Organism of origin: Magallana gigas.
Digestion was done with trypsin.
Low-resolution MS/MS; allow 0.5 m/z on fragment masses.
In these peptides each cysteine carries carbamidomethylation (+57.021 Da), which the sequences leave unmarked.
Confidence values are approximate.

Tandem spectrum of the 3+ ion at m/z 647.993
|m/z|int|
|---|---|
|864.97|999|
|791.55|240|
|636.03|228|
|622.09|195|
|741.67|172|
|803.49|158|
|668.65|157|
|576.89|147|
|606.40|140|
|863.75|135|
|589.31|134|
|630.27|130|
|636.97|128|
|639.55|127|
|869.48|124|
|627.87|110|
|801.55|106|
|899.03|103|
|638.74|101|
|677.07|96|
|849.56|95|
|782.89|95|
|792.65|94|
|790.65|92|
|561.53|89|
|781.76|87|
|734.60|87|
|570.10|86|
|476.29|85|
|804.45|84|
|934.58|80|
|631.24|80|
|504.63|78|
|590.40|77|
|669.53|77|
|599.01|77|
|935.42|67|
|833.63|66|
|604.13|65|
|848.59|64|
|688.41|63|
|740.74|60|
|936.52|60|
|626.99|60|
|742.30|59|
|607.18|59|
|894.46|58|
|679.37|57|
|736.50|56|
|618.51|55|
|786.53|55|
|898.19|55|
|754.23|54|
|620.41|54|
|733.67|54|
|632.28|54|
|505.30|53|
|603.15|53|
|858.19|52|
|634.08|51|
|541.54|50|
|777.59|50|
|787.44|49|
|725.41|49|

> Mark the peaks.
mz,ion
476.29,y4
589.31,y5
606.40,b5
620.41,y11 2+
627.87,b11 2+
688.41,y6
803.49,y7
863.75,y15 2+
934.58,y8

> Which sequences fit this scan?
TDKNFPTGFMDVISIEK [confident]